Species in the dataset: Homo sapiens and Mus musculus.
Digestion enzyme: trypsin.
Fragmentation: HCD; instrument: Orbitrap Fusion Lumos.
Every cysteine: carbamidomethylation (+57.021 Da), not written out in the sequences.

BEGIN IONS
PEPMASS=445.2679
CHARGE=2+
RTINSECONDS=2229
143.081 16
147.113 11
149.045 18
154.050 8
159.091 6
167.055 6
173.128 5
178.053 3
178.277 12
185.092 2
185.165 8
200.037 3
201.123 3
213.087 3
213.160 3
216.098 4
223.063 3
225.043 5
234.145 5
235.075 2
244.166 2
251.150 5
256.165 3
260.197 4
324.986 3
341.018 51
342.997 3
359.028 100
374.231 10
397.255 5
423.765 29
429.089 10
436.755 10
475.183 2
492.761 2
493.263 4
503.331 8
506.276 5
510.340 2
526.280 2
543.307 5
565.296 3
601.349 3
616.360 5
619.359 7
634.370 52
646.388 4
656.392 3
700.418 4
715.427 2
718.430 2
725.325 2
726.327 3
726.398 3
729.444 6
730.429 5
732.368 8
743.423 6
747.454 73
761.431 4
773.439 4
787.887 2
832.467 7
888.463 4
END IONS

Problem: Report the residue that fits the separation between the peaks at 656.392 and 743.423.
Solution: The spacing comes out at 87.031. That corresponds to serine (S), residue mass 87.032.

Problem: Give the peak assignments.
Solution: {"147.11": "y1 +K", "234.15": "y2 +S", "503.33": "y4 +RL", "634.37": "y5 +M", "747.45": "y6 +L", "374.23": "y6++", "143.08": "b1 +[+43.0058]-V", "256.17": "b2 +L", "543.31": "b4 +MR", "656.39": "b5 +L", "743.42": "b6 +S", "616.36": "y5-H2O", "729.44": "y6-H2O", "730.43": "y6-NH3", "526.28": "b4-NH3", "726.40": "b6-NH3", "715.43": "a6", "436.76": "parent-NH3++"}

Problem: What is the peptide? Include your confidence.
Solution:
  [+43.0058]-VLMRLSK | highly likely, 85%

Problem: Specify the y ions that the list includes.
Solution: y1, y2, y4, y5 and y6.

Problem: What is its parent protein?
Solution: Large ribosomal subunit protein eL34 (RPL34, P49207, Homo sapiens), residues 63 to 69; the same sequence is also encoded elsewhere (other genes: 1).